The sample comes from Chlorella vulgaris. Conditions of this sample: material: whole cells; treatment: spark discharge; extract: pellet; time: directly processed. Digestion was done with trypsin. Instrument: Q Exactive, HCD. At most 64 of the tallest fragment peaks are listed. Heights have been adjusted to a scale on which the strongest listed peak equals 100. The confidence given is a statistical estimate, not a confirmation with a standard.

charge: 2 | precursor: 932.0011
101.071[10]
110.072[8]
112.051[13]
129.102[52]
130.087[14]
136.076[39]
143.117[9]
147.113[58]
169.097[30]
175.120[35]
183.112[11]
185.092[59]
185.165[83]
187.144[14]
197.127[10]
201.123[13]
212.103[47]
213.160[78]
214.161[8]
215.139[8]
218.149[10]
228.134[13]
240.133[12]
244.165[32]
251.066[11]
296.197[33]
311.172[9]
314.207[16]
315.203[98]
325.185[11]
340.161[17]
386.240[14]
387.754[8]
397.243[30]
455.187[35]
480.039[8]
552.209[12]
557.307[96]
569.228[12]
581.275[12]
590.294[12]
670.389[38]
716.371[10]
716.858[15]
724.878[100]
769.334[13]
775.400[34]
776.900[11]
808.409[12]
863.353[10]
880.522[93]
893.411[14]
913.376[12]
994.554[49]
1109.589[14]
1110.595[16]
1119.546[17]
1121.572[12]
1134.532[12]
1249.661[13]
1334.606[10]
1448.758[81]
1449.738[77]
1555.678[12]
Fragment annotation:
y1+ +K: 147.113
y2+ +A: 218.149
y3+ +P: 315.203
y4+ +A: 386.240
y6+ +GN: 557.307
y7+ +L: 670.389
y9+ +PL: 880.522
y10+ +N: 994.554
y11+ +D: 1109.589
y14+ +PNQ: 1448.758
y14++: 724.878
y15++ +T: 775.400
b2+ +IV: 213.160
b3+ +T: 314.207
y1-H2O+: 129.102
y1-NH3+: 130.087
y2-NH3+: 201.123
y14-NH3++: 716.371
b3-H2O+: 296.197
b4-H2O+: 397.243
a2+: 185.165
int. AP: 169.097
int. PN: 212.103
int. APA: 240.133
int. NPL: 325.185
int. PNQ: 340.161
int. PNQD: 455.187
int. PNQDN: 569.228
imm(Q): 101.071
y11+ iso1: 1110.595
Best hit: IVTTPNQDNPLLGNAPAK
Reliability: confident
PTMs: none | Chemical formula: C81H135N23O27 | Monoisotopic mass: 1861.9898 Da | Matched intensity: 68% | Bonds covered: 12 of 17 | Measured neutral mass: 1861.988 Da | Stretches of unproven order: I1-V2, P5-Q7, P10-L11, G13-N14